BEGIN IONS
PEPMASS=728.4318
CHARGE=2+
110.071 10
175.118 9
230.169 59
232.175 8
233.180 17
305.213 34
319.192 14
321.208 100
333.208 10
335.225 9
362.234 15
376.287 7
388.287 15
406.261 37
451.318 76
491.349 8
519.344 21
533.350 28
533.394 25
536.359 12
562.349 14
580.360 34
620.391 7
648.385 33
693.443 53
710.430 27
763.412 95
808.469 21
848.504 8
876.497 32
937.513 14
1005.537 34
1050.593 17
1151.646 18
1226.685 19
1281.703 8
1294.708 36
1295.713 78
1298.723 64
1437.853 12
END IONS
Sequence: (+304.21)-TLEDLEK(+304.21)
How sure: 95%
Chemical formula: C52[13C]14H112N10[15N]4O21; Calculated mass: 1454.8478 Da; Precursor mass error: +0.9 ppm; Explained intensity: 47%; Cleavages seen: 6 of 6; Order not fixed by the main ion series: none
Fragment assignments:
m/z 305.213: cleaved tag
m/z 406.261: b1
m/z 451.318: y1
m/z 491.349: a2
m/z 519.344: b2
m/z 562.349: y2-H2O
m/z 580.360: y2
m/z 620.391: a3
m/z 648.385: b3
m/z 693.443: y3
m/z 763.412: b4
m/z 808.469: y4
m/z 848.504: a5
m/z 876.497: b5
m/z 937.513: y5
m/z 1005.537: b6
m/z 1050.593: y6

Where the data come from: Species of origin: Mus musculus. Tissue pulverised in liquid nitrogen; whole-tissue lysate in Laemmli buffer or low-soluble fraction after SDS/water washes; S-Trap trypsin digestion, TMT16plex labelling, high-pH RP fractionation; nano-LC C18 on Orbitrap Fusion Lumos, positive DDA. Recorded for this sample: strain: C57BL/6J; genotype: wild type; mixed in run: ages 6, 15, 24 and 30 months. Proteins were proteolysed with trypsin. Measured on Orbitrap Fusion Lumos.